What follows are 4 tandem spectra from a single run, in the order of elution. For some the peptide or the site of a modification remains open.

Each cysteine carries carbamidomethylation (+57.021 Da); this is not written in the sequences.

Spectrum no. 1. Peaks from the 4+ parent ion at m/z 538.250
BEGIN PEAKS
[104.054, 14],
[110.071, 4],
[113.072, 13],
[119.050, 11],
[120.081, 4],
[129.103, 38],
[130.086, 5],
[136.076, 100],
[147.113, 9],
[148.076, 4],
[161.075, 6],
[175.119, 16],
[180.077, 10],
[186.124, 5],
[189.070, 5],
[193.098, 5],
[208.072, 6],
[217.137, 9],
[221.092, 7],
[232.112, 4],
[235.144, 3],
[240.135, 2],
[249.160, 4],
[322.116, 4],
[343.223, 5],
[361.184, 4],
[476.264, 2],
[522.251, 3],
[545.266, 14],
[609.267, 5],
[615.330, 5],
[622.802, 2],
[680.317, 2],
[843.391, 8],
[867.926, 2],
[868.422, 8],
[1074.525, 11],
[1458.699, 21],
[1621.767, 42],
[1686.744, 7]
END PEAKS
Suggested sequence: YGMIYVDRDNEGKGTM(ox)ER
Posterior probability: 60%
Fragment ions:
ion	m/z
y(1)	175.12
y(5)	609.27
y(14)^2	843.39
b(2)	221.09
y(5)-CH4SO	545.27
y(13)-CH4SO	1458.70
a(2)	193.10
prec-CH4SO^4	522.25
imm. M	104.05
imm. Y	136.08

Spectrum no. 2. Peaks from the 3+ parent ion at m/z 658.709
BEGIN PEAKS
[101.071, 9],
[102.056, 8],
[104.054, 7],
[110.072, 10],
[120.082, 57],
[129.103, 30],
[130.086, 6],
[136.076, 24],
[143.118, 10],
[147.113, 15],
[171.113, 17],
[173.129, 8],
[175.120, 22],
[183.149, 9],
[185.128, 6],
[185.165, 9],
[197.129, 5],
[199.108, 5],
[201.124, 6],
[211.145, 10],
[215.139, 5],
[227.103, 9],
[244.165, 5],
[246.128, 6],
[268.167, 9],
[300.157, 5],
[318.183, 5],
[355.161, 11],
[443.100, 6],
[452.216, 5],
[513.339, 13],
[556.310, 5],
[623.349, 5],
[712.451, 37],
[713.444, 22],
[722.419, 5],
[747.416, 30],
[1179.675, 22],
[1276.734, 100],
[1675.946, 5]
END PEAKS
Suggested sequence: GDLGIEIPPEQIPLAQKR
Posterior probability: 60%
Fragment ions:
ion	m/z
y(1)	175.12
y(6)	712.45
y(10)	1179.68
y(11)	1276.73
int(GIE)	300.16
int(PEQ)	355.16
int(PPEQ)	452.22
imm. Q	101.07
imm. E	102.06

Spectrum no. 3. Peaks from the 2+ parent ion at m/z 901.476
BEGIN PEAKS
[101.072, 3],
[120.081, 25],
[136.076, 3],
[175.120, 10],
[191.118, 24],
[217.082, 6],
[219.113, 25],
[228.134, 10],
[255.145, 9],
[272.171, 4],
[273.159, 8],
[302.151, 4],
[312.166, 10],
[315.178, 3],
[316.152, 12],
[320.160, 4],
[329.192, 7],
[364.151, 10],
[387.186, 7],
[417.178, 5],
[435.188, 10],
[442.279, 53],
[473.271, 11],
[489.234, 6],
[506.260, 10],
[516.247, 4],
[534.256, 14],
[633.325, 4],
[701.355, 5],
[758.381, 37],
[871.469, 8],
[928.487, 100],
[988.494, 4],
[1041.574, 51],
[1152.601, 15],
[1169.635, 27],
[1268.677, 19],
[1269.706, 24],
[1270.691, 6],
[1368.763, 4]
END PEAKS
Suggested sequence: AFTDVVQIGIGGSDLGPR
Posterior probability: 99%
Fragment ions:
ion	m/z
y(1)	175.12
y(2)	272.17
y(3)	329.19
y(4)	442.28
y(7)	701.36
y(8)	758.38
y(9)	871.47
y(10)	928.49
y(11)	1041.57
y(12)	1169.64
b(2)	219.11
b(3)	320.16
b(4)	435.19
b(5)	534.26
b(6)	633.33
y(2)-NH3	255.15
y(3)-NH3	312.17
y(12)-NH3	1152.60
b(3)-H2O	302.15
b(4)-H2O	417.18
b(5)-H2O	516.25
a(2)	191.12
a(5)	506.26
int(TD)	217.08
int(VQ)	228.13
int(TDV)	316.15
int(FTD)	364.15
imm. Q	101.07
imm. F	120.08

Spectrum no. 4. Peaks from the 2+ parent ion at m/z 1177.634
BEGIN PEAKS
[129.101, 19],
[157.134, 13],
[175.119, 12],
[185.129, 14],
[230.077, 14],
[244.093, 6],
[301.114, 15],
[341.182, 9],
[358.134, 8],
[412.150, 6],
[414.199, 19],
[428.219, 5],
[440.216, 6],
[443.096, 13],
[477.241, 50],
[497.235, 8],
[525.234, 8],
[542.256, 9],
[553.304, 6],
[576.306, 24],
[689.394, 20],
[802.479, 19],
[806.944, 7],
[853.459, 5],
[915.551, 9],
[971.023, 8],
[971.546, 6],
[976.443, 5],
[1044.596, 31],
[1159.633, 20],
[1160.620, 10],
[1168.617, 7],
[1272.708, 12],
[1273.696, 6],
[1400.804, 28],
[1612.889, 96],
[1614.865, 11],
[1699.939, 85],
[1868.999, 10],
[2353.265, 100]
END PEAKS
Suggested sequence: ALNDAGISPDKIDEILLVGGSTR
Posterior probability: 99%
Fragment ions:
ion	m/z
y(1)	175.12
y(5)	477.24
y(6)	576.31
y(7)	689.39
y(8)	802.48
y(9)	915.55
y(10)	1044.60
y(11)	1159.63
y(12)	1272.71
y(13)	1400.80
y(15)	1612.89
y(15)^2	806.94
y(16)	1699.94
y(19)^2	971.02
b(2)	185.13
b(4)	414.20
b(6)	542.26
b(6)-NH3	525.23
a(2)	157.13
prec-H2O^2	1168.62
int(ND)	230.08
int(DAG)	244.09
int(NDA)	301.11
int(PDK)	341.18
int(NDAG)	358.13

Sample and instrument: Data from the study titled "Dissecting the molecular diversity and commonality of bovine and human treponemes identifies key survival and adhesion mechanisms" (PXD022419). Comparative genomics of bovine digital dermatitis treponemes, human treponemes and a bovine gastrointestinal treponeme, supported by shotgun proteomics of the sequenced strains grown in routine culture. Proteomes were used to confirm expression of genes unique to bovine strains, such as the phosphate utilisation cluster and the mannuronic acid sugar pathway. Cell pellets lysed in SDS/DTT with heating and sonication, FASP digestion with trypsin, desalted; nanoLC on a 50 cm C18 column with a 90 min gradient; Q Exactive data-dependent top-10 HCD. The sample: material: cell pellet. Digestion: trypsin. Spectra from Q Exactive.